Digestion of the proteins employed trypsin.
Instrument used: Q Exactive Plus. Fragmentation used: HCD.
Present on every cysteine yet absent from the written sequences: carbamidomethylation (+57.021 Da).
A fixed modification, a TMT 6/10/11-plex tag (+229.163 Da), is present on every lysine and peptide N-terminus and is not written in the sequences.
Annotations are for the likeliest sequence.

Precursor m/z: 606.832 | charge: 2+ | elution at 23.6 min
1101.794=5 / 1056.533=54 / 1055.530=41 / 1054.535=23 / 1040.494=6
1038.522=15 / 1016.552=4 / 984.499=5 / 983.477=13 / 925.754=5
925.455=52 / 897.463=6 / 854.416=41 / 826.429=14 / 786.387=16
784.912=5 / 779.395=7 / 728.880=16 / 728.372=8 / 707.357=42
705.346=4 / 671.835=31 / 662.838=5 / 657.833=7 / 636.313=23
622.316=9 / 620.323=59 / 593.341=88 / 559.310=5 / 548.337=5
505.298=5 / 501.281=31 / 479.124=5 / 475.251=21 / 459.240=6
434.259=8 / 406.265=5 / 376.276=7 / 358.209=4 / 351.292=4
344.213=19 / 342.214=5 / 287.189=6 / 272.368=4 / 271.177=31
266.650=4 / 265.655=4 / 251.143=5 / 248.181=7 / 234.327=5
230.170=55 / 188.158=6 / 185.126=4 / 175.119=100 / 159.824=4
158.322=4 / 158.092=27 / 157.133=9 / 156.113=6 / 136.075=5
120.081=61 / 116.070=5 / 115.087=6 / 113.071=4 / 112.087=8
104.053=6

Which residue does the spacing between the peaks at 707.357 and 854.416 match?
Subtraction gives 147.059, which matches the residue mass of phenylalanine (F) (147.068).

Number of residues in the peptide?
It has 9 residues.

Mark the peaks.
y1 175.119
y5 593.341
immonium F 120.081
b4 620.323
intact tag 230.170
b7 925.455
b5 707.357
b6 854.416
y2-NH3 271.177
y1-NH3 158.092
a6 826.429
int(AL-CO) 157.133
immonium R-NH3 112.087
b2 434.259
y7 779.395
a7 897.463
b1 287.189
b3 505.298
a2 406.265
y3-NH3 342.214
int(AL) 185.126

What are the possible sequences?
GFADSFALR [very strong]